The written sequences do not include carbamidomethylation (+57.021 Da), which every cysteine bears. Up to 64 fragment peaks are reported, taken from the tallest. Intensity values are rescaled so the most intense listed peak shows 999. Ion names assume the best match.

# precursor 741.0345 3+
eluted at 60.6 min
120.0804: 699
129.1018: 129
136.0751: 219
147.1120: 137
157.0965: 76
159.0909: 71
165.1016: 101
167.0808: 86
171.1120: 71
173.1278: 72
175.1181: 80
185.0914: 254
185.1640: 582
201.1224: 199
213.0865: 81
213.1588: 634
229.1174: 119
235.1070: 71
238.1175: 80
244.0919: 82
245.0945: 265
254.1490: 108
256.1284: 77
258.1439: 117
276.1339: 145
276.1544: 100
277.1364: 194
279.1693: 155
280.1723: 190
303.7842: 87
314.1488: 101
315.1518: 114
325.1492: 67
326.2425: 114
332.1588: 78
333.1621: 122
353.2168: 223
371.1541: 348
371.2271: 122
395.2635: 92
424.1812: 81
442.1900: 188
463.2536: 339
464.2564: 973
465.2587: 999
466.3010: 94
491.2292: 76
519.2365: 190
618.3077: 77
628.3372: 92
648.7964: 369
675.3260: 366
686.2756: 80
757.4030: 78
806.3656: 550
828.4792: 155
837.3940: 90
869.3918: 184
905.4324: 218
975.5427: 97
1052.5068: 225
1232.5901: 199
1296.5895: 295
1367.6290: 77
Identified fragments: 120.0804 is immonium F | 129.1018 is y1-18 | 147.1120 is y1 | 157.0965 is int GV | 167.0808 is int PS-18 | 173.1278 is int IS-28 | 185.0914 is int PS | 185.1640 is a2 | 201.1224 is int IS | 213.1588 is b2 | 238.1175 is int SAP-18 | 244.0919 is int NE | 245.0945 is int PM(ox) | 256.1284 is int SAP | 258.1439 is y2-18 | 276.1544 is y2 | 326.2425 is b3 | 371.1541 is int PSAD | 395.2635 is b4-18 | 442.1900 is int PSADA | 466.3010 is b5-18 | 491.2292 is int PM(ox)FV | 519.2365 is y4 | 618.3077 is y5 | 648.7964 is y11^2+ | 675.3260 is y6 | 806.3656 is y7 | 837.3940 is y16-64^2+ | 869.3918 is y16^2+ | 905.4324 is y8 | 1052.5068 is y9 | 1232.5901 is y11-64 | 1296.5895 is y11 | 1367.6290 is y12
Rank 1: VIISAPSADAPM(ox)FVMGVNEEK
Probability: 99%
Not ruled out: none in contention
Chemical formula: C97H157N23O32S2; Theoretical neutral mass: 2220.0806 Da; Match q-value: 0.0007; From protein: Glyceraldehyde-3-phosphate dehydrogenase (LOC116300146, A0A6P8I9T7); Residues: 118-138; Measured neutral mass: 2220.082 Da

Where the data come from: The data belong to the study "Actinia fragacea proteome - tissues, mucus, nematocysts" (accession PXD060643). Species: Actinia fragacea. Experimental condition: extract: SDT buffer protein extract, trypsin digest. Proteins were proteolysed with trypsin. Fragmentation: HCD; instrument: Q Exactive HF.